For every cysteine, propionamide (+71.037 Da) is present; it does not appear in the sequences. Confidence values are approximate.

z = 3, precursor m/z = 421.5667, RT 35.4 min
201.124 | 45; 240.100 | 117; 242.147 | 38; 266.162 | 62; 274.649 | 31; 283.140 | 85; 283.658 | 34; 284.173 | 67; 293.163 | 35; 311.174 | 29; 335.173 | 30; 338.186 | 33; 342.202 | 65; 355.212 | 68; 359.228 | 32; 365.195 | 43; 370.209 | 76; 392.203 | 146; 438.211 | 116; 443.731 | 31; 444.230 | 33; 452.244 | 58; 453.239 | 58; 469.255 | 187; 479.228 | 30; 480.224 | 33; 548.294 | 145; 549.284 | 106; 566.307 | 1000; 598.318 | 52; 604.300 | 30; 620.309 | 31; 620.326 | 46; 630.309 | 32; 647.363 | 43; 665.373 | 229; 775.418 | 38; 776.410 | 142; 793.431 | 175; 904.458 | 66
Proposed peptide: DLLQQVPNAHK
Match probability: 99%
Alternatives: n/a
Mods: none
Formula: C55H91N17O17
Error: +0.3 ppm
Backbone bonds with an ion: 7 of 10
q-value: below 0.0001
Protein: Kinesin-like protein KIF21A (KIF21A, Q7Z4S6)
Position in protein: 1574-1584
Precursor neutral mass: 1261.678 Da
Order taken from the database: D1-L3, H10-K11
Fragment assignments: 284.173 [y2]; 355.212 [y3]; 469.255 [y4]; 566.307 [y5]; 283.658 [y5^2]; 665.373 [y6]; 793.431 [y7]; 342.202 [b3]; 598.318 [b5]; 266.162 [y2-H2O]; 338.186 [y3-NH3]; 549.284 [y5-NH3]; 776.410 [y7-NH3]; 904.458 [y8-NH3]; 452.244 [b4-H2O]; 453.239 [b4-NH3]; 201.124 [a2]; 283.140 [internal PNA]; 311.174 [internal VPN]; 370.209 [internal LQQ]

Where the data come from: Organism(s): Homo sapiens. Conditions of this sample: material: cerebral cortex; clinical group: chronic traumatic encephalopathy; extract: sarkosyl-insoluble fraction. Protein cleavage by trypsin. Instrument for these spectra: timsTOF Pro.